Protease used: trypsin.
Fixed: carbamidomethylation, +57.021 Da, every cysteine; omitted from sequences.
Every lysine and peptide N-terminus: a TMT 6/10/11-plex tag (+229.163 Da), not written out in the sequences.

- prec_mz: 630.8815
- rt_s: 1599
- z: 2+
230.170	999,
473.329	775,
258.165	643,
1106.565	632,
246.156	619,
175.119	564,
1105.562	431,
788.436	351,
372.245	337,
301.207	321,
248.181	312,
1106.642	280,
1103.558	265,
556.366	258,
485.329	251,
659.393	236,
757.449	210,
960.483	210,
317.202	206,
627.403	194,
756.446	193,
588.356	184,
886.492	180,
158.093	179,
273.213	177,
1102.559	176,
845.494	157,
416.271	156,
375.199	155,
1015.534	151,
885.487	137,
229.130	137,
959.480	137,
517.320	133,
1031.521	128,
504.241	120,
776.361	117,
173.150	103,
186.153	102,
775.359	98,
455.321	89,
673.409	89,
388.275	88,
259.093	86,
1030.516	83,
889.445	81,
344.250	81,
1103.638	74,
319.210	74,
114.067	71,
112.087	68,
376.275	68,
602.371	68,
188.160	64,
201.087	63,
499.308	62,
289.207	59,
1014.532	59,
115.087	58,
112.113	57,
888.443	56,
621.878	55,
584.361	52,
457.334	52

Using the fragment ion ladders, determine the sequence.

A precursor at m/z 630.8815 with charge 2+ means a neutral mass of 1259.748 Da.

The y ions, taken from the C-terminus, build up from water plus a proton (19.018):
y1 376.275: +357.257 = K(+229.16)
y2 473.329: +97.054 = P
y3 602.371: +129.042 = E
y4 673.409: +71.038 = A
y6 845.494: +172.085 = a gap that may be A + T (this step gives no order)
Remaining mass between the last y ion and MH+: 415.26 = a gap that may be W, or S + V, after taking off the terminal +229.16 (this step gives no order)

b ladder from the N-terminus, baseline proton = 1.007:
b1 317.202: +316.195 = S with the terminal +229.16
b2 416.271: +99.069 = V
b3 517.320: +101.049 = T
b4 588.356: +71.036 = A
b5 659.393: +71.037 = A
b6 788.436: +129.043 = E
b7 885.487: +97.051 = P
The whole peptide (MH+ - H2O) lies 357.26 above the last b ion, matching K(+229.16)

Peptide match SVTAAEPK; calc. mass 1259.749 Da.

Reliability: 99%
Peak annotations:
- y1, 376.275
- y2, 473.329
- y3, 602.371
- y4, 673.409
- y6, 845.494
- b1, 317.202
- b2, 416.271
- b3, 517.320
- b4, 588.356
- b5, 659.393
- b6, 788.436
- b7, 885.487
- y2-H2O, 455.321
- y3-H2O, 584.361
- b3-H2O, 499.308
- a1, 289.207
- a2, 388.275
- parent-H2O²⁺, 621.878
- tag ion, 230.170
Another precursor seems to contribute: AAIAAEEEAR (2+, m/z 630.34): y1 175.119, y2 246.156, b2 372.245, y3 375.199, b3 485.329, y4 504.241, b4 556.366, b5 627.403, b6 756.446, y7 775.359, y8 888.443, y9 959.480, b8 1014.532